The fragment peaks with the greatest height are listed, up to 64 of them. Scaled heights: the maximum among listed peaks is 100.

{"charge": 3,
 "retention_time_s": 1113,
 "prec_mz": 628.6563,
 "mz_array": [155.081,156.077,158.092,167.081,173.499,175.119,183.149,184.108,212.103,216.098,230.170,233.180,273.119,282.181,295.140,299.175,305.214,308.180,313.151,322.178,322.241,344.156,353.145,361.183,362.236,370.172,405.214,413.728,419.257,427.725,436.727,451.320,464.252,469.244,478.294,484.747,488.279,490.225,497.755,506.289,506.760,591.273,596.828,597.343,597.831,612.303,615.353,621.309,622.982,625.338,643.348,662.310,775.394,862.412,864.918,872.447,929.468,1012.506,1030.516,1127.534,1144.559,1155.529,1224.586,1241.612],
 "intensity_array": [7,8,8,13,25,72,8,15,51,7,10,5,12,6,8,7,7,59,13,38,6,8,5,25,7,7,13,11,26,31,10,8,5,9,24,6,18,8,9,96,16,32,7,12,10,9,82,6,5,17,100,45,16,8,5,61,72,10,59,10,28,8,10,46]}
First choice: [TMTpro]-GGSHPNTGPLATEADR (99%)
Modifications: a TMTpro tag on the N-terminus | Error: +0.7 ppm | Explained intensity: 83% | Bond coverage: 14 of 15 | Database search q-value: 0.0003 | Precursor neutral mass: 1882.947 Da
Interpreted peaks: y1 at 175.12 | y3 at 361.18 | y4 at 490.23 | y5 at 591.27 | y6 at 662.31 | y7 at 775.39 | y8 at 872.45 | y8 2+ at 436.73 | y9 at 929.47 | y10 at 1030.52 | y11 at 1144.56 | y12 at 1241.61 | y12 2+ at 621.31 | b1 at 362.24 | b2 at 419.26 | b3 at 506.29 | b4 at 643.35 | b4 2+ at 322.18 | b6 2+ at 427.73 | b8 at 1012.51 | b8 2+ at 506.76 | y1-NH3 at 158.09 | y2-NH3 at 273.12 | y3-NH3 at 344.16 | y11-NH3 at 1127.53 | y12-NH3 at 1224.59 | y12-H2O 2+ at 612.30 | b3-H2O at 488.28 | b4-H2O at 625.34 | b7-H2O 2+ at 469.24 | b8-H2O 2+ at 497.76 | a3 at 478.29 | a4 at 615.35 | prec-NH3 3+ at 622.98 | int. GP at 155.08 | int. PN-CO at 184.11 | int. PN at 212.10 | int. NT at 216.10 | int. PLA at 282.18 | int. PNT-H2O at 295.14 | int. PNT at 313.15 | int. PNTG at 370.17 | tag ion at 305.21

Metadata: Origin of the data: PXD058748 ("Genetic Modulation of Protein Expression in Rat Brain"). The sample was taken from Rattus norvegicus. Recorded for this sample: material: whole brain. Enzyme: trypsin. The spectra come from Orbitrap Fusion, and fragmentation was by HCD.